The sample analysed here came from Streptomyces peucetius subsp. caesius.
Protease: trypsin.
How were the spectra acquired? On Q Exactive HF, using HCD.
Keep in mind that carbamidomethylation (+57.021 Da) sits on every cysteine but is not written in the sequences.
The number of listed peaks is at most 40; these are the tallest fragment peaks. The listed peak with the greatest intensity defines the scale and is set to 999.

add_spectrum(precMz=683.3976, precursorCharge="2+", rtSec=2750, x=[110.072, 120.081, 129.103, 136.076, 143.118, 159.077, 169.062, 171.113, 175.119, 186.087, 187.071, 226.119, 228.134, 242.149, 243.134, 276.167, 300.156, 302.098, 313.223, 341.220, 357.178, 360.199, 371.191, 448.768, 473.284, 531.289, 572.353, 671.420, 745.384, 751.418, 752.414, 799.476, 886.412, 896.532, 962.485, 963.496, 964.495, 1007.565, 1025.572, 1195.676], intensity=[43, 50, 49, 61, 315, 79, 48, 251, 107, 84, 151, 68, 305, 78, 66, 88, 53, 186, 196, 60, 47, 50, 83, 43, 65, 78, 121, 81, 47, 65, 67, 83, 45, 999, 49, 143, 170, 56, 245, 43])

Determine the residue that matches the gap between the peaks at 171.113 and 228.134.
The separation is 57.021, consistent with glycine (G) at residue mass 57.021.

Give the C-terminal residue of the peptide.
The residue is arginine (R).

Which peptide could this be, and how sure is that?
VAGIEPGAVVLAGGR
How sure: high, 99%
Next best: -

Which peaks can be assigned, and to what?
y(1) +R	175.119
y(4) +AGG	360.199
y(5) +L	473.284
y(6) +V	572.353
y(7) +V	671.420
y(9) +GA	799.476
y(10) +P	896.532
y(10)(2+)	448.768
y(11) +E	1025.572
y(13) +GI	1195.676
b(2) +VA	171.113
b(3) +G	228.134
b(4) +I	341.220
y(11)-18	1007.565
a(2)	143.118
a(4)	313.223
AGG internal	186.087
PGA internal	226.119
AGI internal	242.149
IE internal	243.134
GIE internal	300.156
AGIE internal	371.191